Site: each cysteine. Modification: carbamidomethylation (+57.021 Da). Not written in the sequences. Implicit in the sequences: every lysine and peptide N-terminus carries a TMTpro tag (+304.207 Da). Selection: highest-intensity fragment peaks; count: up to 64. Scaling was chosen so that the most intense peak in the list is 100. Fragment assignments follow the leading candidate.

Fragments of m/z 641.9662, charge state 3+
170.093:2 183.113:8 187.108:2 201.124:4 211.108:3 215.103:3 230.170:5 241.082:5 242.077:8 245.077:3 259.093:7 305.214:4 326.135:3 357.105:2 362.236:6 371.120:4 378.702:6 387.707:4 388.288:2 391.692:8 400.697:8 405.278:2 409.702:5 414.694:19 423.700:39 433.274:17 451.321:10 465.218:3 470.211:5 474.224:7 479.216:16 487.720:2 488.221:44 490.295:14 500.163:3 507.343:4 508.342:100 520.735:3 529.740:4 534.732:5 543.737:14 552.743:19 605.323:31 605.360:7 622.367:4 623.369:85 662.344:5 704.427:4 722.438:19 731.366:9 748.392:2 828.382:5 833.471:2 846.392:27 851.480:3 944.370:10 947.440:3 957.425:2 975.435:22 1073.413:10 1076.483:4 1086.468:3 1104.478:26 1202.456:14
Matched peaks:
451.321 y1 +K
508.342 y2 +G
623.369 y3 +D
722.438 y4 +V
851.480 y5 +E
362.236 b1 +G
433.274 b2 +A
490.295 b3 +G
605.323 b4 +D
662.344 b5 +G
944.370 b7 +S[+79.9663]D
1073.413 b8 +E
1202.456 b9 +E
605.360 y3-18
704.427 y4-18
833.471 y5-18
731.366 b6-98
846.392 b7-98
975.435 b8-98
1104.478 b9-98
405.278 a2
187.108 int(VD-28)
215.103 int(VD)
241.082 int(EE-18)
245.077 int(DE)
259.093 int(EE)
305.214 tag ion
Best match: GAGDGS[+79.9663]DEEVDGK
Probability correct: 99%
Modifications: phosphorylation on S6
Elemental formula: C63[13C]14H125N16[15N]4O34P
Calculated monoisotopic mass: 1922.8756 Da
Error: +0.6 ppm
Intensity explained: 61%
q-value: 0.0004
Source protein: Myosin-9 (MYH9, P35579)
Residues: 1938-1950
Protein's organism: Homo sapiens

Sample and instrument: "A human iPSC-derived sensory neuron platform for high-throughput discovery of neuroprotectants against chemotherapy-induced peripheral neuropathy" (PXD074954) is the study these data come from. Biological source: Homo sapiens. The sample: run type: fraction series; extract: Fe-NTA phosphopeptide enrichment; fraction: 17. For digestion, trypsin was used. Setup: Orbitrap Ascend, HCD.